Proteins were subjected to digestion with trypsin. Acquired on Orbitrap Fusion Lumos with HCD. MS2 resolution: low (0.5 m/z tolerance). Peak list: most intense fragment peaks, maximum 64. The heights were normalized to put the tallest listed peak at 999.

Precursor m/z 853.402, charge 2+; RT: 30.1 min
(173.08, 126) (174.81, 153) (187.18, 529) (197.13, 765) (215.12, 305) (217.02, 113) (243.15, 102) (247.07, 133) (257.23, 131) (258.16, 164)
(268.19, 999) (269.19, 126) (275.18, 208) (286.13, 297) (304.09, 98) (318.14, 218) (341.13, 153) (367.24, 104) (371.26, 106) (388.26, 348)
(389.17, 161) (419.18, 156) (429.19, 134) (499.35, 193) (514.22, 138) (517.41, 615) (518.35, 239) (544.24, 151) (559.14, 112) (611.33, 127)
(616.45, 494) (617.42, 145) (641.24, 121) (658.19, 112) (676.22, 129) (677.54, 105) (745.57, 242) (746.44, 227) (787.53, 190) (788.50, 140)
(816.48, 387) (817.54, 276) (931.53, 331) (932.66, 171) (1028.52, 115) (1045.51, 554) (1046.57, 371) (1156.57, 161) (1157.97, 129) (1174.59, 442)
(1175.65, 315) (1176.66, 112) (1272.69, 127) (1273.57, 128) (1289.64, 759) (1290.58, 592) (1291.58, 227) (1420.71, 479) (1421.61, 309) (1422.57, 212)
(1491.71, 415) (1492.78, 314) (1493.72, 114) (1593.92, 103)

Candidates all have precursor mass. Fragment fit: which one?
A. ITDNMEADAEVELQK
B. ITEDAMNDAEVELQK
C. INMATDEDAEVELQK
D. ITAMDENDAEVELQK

D = ITAMDENDAEVELQK. Count the b and y ions that match: 10 for A, 12 for B, 8 for C and 15 for D.

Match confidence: 99%
Annotation: {"275.18": "y2 +QK", "388.26": "y3 +L", "517.41": "y4 +E", "616.45": "y5 +V", "745.57": "y6 +E", "816.48": "y7 +A", "931.53": "y8 +D", "1045.51": "y9 +N", "1174.59": "y10 +E", "1289.64": "y11 +D", "1420.71": "y12 +M", "1491.71": "y13 +A", "215.12": "b2 +IT", "286.13": "b3 +A", "257.23": "y2-H2O", "371.26": "y3-NH3", "499.35": "y4-H2O", "1028.52": "y9-NH3", "1156.57": "y10-H2O", "1272.69": "y11-NH3", "197.13": "b2-H2O", "268.19": "b3-H2O", "514.22": "b5-H2O", "187.18": "a2", "258.16": "a3 or y2-NH3", "518.35": "y4 M+1", "617.42": "y5 M+1", "932.66": "y8 M+1", "1046.57": "y9 M+1", "1175.65": "y10 M+1", "1290.58": "y11 M+1", "1421.61": "y12 M+1", "1492.78": "y13 M+1"}